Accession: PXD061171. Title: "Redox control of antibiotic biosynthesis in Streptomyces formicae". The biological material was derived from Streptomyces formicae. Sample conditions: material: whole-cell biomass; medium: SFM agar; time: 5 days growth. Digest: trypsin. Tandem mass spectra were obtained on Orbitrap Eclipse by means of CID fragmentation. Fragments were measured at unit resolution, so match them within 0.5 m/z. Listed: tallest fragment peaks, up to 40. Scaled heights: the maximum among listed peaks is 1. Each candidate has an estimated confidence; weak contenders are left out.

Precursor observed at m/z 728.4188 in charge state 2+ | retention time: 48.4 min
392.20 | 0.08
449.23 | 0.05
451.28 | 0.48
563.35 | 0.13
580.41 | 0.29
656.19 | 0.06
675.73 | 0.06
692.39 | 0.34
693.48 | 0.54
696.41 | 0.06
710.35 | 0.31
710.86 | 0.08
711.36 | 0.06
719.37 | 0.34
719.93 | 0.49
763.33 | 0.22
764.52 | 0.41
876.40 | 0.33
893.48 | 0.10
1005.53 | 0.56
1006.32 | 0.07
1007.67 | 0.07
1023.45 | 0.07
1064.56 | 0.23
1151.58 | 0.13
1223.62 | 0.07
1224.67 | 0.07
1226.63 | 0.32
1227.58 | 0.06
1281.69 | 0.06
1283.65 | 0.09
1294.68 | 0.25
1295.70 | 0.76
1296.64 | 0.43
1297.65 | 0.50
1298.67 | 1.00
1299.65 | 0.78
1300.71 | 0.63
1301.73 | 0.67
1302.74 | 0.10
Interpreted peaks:
392.20 b1
449.23 b2
451.28 y1
563.35 b3
580.41 y2
692.39 b4
693.48 y3
719.37 prec-H2O++
763.33 b5
764.52 y4
876.40 b6
893.48 y5
1005.53 b7
1007.67 y6
1064.56 y7
Top hit: (+304.21)-SGNEALEK(+304.21) [firm, 99%]
Chemical formula: C50[13C]14H108N12[15N]4O21
Mass error: +0.3 ppm
Backbone bonds with an ion: 7 of 7
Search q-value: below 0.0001
Protein: Small secreted protein (KY5_4363, A0A291QCF2)
Residues: 160-167
Taxon: Streptomyces formicae
Precursor neutral mass: 1454.823 Da
Stretches of unproven order: none